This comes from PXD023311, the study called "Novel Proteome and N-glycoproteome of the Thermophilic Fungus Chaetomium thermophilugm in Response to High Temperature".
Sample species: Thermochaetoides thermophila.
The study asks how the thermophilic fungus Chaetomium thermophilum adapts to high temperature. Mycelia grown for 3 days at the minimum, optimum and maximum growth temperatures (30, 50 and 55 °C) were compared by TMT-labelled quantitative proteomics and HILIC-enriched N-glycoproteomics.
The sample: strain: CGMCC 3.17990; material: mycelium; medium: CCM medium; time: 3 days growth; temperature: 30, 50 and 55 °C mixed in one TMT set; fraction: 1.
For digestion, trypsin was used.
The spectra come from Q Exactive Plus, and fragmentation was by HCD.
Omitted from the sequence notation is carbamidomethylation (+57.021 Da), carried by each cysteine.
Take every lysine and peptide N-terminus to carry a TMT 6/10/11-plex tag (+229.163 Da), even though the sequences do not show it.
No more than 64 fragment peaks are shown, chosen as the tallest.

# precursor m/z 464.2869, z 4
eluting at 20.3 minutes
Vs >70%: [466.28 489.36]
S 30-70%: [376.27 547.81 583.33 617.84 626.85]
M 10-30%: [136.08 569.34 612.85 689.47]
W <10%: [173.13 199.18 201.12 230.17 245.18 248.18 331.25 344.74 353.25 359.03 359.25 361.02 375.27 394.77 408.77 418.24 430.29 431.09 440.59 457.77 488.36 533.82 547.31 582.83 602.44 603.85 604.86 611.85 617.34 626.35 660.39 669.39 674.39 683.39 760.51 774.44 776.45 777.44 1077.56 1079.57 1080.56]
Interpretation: TKQDYASILK, 99%
Monoisotopic mass: 1853.1231 Da
Share of listed intensity explained: 84%
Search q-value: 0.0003
Species: Chaetomium thermophilum
Precursor neutral mass: 1853.118 Da
Residues whose order the peaks leave open: T1-K2
Peaks accounted for:
- 136.08: imm(Y)
- 173.13: int. SI-CO
- 201.12: int. SI
- 230.17: whole tag
- 245.18: y2²⁺
- 344.74: b2²⁺
- 359.25: y1-NH3
- 376.27: y1
- 408.77: b3²⁺
- 457.77: b4-NH3²⁺
- 466.28: b4²⁺
- 489.36: y2
- 547.81: b5²⁺
- 583.33: b6²⁺
- 602.44: y3
- 617.84: b7-H2O²⁺
- 626.85: b7²⁺
- 674.39: b8-H2O²⁺
- 683.39: b8²⁺
- 689.47: y4
- 760.51: y5